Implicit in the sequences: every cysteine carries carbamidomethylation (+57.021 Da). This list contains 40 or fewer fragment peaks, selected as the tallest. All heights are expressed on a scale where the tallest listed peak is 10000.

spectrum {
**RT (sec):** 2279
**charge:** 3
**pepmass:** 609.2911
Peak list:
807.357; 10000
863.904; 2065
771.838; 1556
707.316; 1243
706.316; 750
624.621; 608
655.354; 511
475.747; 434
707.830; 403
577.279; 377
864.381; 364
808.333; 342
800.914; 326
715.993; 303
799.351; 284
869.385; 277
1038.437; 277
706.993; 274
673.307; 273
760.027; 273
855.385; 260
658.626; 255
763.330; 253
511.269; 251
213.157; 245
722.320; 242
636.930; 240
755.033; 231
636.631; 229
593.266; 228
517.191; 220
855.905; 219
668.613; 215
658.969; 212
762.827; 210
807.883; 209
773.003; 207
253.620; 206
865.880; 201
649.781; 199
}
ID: VLAEMREQYEAMAER [0.99]
Chemical formula: C76H124N22O26S2
Bonds covered: 8 of 14
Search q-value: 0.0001
Measured neutral mass: 1824.851 Da
Assignments: [(253.620, "y4^2"), (577.279, "y5 +A"), (706.316, "y6 +E"), (869.385, "y7 +Y"), (707.316, "y11^2"), (771.838, "y12^2 +E"), (807.357, "y13^2 +A"), (863.904, "y14^2 +L"), (213.157, "b2 +VL"), (762.827, "y12-H2O^2"), (763.330, "y12-NH3^2"), (855.385, "y14-NH3^2")]

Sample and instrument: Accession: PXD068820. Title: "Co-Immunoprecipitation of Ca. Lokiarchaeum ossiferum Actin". In terms of species, the sample is from Candidatus Lokiarchaeum ossiferum. Experimental condition: material: formaldehyde-crosslinked cell lysate; treatment: anti-Lokiactin antibody pull-down; extract: immunoprecipitation, on-bead digest. Digestion: trypsin. What were the spectra measured on? timsTOF HT.